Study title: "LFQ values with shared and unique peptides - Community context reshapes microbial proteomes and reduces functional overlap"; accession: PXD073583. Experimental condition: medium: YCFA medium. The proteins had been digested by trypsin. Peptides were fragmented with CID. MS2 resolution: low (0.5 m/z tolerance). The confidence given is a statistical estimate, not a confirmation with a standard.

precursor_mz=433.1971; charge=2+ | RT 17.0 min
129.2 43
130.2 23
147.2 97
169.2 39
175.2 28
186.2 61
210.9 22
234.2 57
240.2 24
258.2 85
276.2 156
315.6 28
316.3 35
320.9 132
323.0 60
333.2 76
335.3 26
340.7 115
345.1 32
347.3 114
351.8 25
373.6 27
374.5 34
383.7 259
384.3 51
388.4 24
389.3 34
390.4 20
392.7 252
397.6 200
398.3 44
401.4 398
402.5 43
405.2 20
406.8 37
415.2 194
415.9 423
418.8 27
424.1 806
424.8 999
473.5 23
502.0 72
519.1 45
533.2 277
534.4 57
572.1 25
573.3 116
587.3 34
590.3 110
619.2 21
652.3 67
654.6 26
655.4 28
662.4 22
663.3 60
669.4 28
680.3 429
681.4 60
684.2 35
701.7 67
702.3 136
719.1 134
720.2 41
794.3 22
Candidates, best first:
#1 ANM[Oxidation]WAEK - 0.99
Mods: oxidation on M3; Calculated mass: 864.3800 Da; Cleavages seen: 6 of 6; Species: Butyrivibrio fibrisolvens; Residues whose order the peaks leave open: none
Identified fragments: y_1 (147.2); y_2 (276.2); y_3 (347.3); y_4 (533.2); y_5 (680.3); y_5 2+ (340.7); y_6 (794.3); y_6 2+ (397.6); b_2 (186.2); b_3 (333.2); b_4 (519.1); b_5 (590.3); b_6 (719.1); y_1-H2O (129.2); y_5-H2O (662.4); y_5-NH3 (663.3); b_2-NH3 (169.2); b_3-NH3 (316.3); b_5-NH3 (573.3); b_6-NH3 (702.3); y_2-H2O or y_4-H2O 2+ (258.2); prec-H2O 2+ (424.1); y_4 M+1 (534.4); y_5 M+1 (681.4); b_6 M+1 (720.2)